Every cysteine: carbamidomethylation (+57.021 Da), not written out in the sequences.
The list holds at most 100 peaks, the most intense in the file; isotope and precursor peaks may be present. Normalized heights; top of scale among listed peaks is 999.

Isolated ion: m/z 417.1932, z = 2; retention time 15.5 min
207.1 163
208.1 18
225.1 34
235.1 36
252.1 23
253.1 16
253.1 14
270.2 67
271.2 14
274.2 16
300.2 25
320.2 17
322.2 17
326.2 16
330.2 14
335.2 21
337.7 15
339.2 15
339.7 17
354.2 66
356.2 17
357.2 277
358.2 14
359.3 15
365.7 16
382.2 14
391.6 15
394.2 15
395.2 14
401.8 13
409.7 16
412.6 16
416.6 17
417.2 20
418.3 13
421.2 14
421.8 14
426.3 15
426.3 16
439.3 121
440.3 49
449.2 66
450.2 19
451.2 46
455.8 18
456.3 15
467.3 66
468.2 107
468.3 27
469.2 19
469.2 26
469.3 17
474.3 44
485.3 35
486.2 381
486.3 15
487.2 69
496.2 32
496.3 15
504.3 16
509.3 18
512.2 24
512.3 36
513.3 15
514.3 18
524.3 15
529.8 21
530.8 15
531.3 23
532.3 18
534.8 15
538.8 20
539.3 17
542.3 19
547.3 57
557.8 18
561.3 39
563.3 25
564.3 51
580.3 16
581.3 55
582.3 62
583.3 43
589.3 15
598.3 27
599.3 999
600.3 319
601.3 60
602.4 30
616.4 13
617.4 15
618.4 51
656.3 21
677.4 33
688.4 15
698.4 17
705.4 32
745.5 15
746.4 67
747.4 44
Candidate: SFLESHN
ID confidence: 99%
Other possibilities: none in contention
Chemical formula: C36H52N10O13
Calculated mass: 832.3715 Da
Precursor error: +0.4 ppm
Intensity explained: 56%
Cleavages seen: 5 of 6
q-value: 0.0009
Protein match: Astrocytic phosphoprotein PEA-15 (PEA15, Q15121)
Residues: 47-53
Species: Homo sapiens
Precursor neutral mass: 832.372 Da
Marked peaks:
* 599.3 = y(5)+
* 486.2 = y(4)+
* 600.3 = y(5)+ 13C
* 357.2 = y(3)+
* 207.1 = a(2)+
* 468.2 = y(4)-H2O+
* 746.4 = y(6)+
* 270.2 = y(2)+
* 449.2 = a(4)+
* 582.3 = y(5)-NH3+
* 581.3 = y(5)-H2O+
* 564.3 = b(5)+
* 235.1 = b(2)+
* 252.1 = y(2)-H2O+
* 358.2 = y(3)+ 13C

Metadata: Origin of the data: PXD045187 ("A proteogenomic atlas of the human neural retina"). Sample origin: Homo sapiens. The sample: material: neural retina; clinical group: healthy (no visual impairment). Peptides were generated by digestion with chymotrypsin. Instrument | timsTOF Pro 2. Expect fragment mass errors of up to 0.5 m/z.